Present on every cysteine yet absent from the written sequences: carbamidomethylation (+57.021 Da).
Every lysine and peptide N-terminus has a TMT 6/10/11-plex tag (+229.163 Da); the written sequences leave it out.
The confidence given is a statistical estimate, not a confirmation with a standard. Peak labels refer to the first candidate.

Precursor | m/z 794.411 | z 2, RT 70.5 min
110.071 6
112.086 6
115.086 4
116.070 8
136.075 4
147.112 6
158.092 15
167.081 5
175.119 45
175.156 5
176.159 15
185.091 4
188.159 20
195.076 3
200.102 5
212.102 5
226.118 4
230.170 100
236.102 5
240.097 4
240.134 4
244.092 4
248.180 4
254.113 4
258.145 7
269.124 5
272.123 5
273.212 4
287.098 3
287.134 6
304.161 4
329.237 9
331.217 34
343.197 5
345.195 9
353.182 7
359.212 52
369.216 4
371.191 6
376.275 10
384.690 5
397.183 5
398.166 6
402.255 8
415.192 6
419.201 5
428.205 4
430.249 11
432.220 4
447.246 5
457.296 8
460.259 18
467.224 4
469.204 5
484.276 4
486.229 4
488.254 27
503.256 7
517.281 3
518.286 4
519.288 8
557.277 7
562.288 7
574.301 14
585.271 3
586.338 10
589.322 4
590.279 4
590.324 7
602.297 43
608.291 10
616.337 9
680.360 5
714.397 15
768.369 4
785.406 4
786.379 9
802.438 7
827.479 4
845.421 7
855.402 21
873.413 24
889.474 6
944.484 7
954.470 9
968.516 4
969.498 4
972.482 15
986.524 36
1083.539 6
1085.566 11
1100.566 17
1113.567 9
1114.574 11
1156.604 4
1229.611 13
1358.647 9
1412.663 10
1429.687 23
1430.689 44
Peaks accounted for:
ion	m/z
y1	175.119
y2	304.161
y3	432.220
y4	503.256
y5	616.337
y7	802.438
y8	889.474
y9	986.524
y10	1100.566
y11	1229.611
b1	359.212
b2	488.254
b3	602.297
b5	786.379
b6	873.413
b7	972.482
b8	1085.566
b9	1156.604
y1-17	158.092
y2-17	287.134
y3-17	415.192
y4-17	486.229
y9-18	968.516
y9-17	969.498
y10-17	1083.539
b3-17	585.271
b5-18	768.369
b6-18	855.402
b7-18	954.470
a1	331.217
a2	460.259
a3	574.301
a6	845.421
a7	944.484
prec-18^2	785.406
int PS-18	167.081
int PS	185.091
int AQ	200.102
int NP	212.102
int EN	244.092
int PSS-18	254.113
int PSS	272.123
int PSSV	371.191
int PSSVL	484.276
imm R-17	112.086
intact tag	230.170
Peptide candidates:
- EENPSSVLAQER	very high, 99%
Monoisotopic mass: 1586.8103 Da
Protein's organism: Homo sapiens
Residues whose order the peaks leave open: none

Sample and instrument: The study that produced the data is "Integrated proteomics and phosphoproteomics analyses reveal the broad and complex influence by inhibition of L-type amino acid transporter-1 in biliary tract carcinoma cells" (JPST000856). The biological source of the sample is Homo sapiens. Sample conditions: strain: KKU-100; material: biliary tract cancer cells; extract: whole proteome. Digest: trypsin. The mass spectrometer was Q Exactive.